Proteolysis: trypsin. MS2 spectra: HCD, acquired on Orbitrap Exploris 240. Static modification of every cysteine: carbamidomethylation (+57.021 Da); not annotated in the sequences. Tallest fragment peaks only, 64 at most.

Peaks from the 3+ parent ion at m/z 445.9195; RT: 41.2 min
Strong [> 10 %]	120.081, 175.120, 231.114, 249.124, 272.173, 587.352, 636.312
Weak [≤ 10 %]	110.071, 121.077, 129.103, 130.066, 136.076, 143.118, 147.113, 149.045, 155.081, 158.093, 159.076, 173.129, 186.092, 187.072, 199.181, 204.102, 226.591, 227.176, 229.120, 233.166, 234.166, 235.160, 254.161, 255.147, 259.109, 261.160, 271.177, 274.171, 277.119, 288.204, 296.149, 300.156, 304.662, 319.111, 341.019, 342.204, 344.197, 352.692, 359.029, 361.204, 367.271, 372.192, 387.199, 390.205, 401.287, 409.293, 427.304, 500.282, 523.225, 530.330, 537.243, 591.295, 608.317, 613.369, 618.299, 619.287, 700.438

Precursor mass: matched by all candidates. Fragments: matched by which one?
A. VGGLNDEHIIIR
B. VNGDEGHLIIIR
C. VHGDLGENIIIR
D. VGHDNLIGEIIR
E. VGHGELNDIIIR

Choose D, VGHDNLIGEIIR.

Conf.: confident, 99%
Marked peaks: {"immonium H": 110.071, "a2": 129.103, "y1-NH3": 158.093, "y1": 175.120, "y2-NH3": 271.177, "y2": 288.204, "int IGE": 300.156, "y3": 401.287, "b5": 523.225, "y4": 530.330, "y5": 587.352, "a6": 608.317, "b6-H2O": 618.299, "b6-NH3": 619.287, "b6": 636.312, "y6": 700.438}
Likely co-fragmented peptide: EFLLDPR/2 at m/z 445.24, with y2 272.173, b2 277.119, y3 387.199, b3 390.205, y4 500.282, y5 613.369